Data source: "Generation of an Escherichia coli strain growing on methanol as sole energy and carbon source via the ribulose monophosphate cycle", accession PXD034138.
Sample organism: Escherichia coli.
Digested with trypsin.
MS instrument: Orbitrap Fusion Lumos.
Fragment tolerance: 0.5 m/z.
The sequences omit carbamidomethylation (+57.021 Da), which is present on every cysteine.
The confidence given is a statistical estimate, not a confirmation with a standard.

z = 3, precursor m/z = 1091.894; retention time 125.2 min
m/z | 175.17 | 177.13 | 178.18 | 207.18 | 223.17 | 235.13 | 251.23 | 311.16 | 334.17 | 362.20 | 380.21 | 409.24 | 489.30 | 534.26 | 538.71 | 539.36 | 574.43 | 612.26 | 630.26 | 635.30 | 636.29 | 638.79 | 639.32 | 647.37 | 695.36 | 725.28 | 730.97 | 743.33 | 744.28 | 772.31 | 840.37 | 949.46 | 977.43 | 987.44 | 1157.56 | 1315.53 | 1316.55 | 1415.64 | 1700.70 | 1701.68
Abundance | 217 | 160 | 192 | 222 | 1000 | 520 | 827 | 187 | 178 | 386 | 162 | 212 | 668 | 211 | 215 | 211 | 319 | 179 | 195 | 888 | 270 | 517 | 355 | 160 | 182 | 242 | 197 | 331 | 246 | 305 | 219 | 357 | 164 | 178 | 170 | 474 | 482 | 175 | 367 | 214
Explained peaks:
y1: 175.17
a2: 223.17
b2: 251.23
b3-H2O: 362.20
b3: 380.21
y3: 409.24
b8²⁺: 489.30
b9²⁺: 538.71
b10²⁺: 574.43
b5-H2O: 612.26
b5: 630.26
y5: 635.30
y5 13C: 636.29
b11²⁺: 638.79
b12²⁺: 695.36
b6-H2O: 725.28
b13²⁺: 730.97
b6: 743.33
y6: 772.31
b7: 840.37
a8: 949.46
b8: 977.43
y8: 987.44
y10: 1157.56
y12: 1315.53
y12 13C: 1316.55
y17: 1700.70
y17 13C: 1701.68
Proposed sequence: HIEYSLPHVAELALGGTAVGTGLNTHPEYAR - 99%
Modifications: none
Chemical formula: C146H225N41O45
Calculated mass: 3272.6578 Da
Share of listed intensity explained: 78%
Protein: Fumarate hydratase class II (fumC, Q8X769)